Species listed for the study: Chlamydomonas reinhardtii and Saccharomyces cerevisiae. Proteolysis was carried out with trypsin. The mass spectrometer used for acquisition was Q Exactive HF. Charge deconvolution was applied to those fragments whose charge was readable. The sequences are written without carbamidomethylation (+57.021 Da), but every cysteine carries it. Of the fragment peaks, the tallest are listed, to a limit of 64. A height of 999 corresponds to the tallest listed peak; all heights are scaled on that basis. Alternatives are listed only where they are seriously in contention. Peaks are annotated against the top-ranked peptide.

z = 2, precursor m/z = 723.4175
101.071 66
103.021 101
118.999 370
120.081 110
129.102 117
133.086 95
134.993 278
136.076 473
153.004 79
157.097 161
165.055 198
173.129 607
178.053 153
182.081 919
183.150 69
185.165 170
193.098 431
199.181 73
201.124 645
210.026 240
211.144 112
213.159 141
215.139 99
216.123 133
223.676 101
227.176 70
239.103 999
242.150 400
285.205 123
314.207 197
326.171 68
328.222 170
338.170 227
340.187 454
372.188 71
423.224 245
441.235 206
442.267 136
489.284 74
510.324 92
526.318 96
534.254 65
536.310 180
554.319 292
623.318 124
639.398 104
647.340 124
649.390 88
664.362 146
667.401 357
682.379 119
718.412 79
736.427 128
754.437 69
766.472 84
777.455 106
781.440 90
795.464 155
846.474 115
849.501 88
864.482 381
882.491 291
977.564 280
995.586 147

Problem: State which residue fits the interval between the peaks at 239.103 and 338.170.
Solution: The gap comes to 99.067. The residue that fits is valine (V), residue mass 99.068.

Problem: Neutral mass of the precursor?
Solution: It comes to 1444.820 Da, via (m/z − 1.00728) × 2.

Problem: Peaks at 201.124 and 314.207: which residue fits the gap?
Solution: The distance between the peaks is 113.083, which fits the residue mass of leucine or isoleucine (L/I), 113.084.

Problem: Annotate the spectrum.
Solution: {"y1": 182.081, "y2": 239.103, "y3": 338.170, "b2": 201.124, "b3": 314.207, "b4": 442.267, "b7": 781.440, "b8": 882.491, "b9": 995.586, "b8-H2O": 864.482, "b9-H2O": 977.564, "a2": 173.129, "int(VG-CO)": 129.102, "int(VG)": 157.097, "int(PL-CO)": 183.150, "int(LV-CO)": 185.165, "int(II-CO)": 199.181, "int(PL)": 211.144, "int(LV)": 213.159, "int(TL)": 215.139, "int(II)": 227.176, "int(IQ)": 242.150, "int(TLL)": 328.222, "int(PLE)": 340.187, "int(PLET)": 441.235, "int(PLETL)": 554.319, "int(PLETLL)": 667.401, "immonium Q": 101.071, "immonium Y": 136.076}

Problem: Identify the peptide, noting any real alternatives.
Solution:
1) SIIQPLETLLVGY	99%